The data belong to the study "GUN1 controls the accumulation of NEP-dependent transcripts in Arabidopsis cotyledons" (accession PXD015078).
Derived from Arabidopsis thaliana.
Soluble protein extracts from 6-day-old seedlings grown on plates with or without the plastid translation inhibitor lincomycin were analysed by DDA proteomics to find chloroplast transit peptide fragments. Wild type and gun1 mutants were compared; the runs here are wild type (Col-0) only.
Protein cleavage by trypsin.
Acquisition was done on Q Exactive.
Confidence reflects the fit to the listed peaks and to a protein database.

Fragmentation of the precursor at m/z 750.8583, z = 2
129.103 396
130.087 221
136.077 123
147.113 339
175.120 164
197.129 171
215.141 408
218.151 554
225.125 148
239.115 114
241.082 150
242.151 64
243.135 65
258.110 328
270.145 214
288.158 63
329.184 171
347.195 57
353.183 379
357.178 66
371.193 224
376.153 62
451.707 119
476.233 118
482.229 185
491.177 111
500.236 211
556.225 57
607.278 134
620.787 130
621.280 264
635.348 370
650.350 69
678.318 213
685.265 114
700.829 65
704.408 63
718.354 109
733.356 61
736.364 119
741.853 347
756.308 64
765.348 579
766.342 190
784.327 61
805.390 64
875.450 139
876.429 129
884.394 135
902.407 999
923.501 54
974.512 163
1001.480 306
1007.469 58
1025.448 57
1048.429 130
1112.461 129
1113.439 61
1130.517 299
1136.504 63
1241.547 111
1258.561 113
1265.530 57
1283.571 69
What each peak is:
mz,ion
147.113,y1
218.151,y2
347.195,y3
476.233,y4
607.278,y5
678.318,y6
765.348,y7
902.407,y8
451.707,y8^2
1001.480,y9
1130.517,y10
243.135,b2
371.193,b3
500.236,b4
736.364,b6
1283.571,b11
129.103,y1-H2O
130.087,y1-NH3
329.184,y3-H2O
884.394,y8-H2O
1241.547,y11-NH3
620.787,y11-H2O^2
621.280,y11-NH3^2
225.125,b2-H2O
353.183,b3-H2O
482.229,b4-H2O
718.354,b6-H2O
805.390,b7-H2O
876.429,b8-H2O
1007.469,b9-H2O
1136.504,b10-H2O
215.141,a2
741.853,p-H2O^2
242.151,internal-LQ
258.110,internal-QE
357.178,internal-QEV
Peptide: ELQEVHSAMEEAK
Assignment confidence: confident
Alternative assignments: nothing close
Chemical formula: C62H101N17O24S; Calculated monoisotopic mass: 1499.6926 Da; Matched intensity: 72%; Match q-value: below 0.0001; Neutral mass: 1499.702 Da; Residues whose order the peaks leave open: E1-L2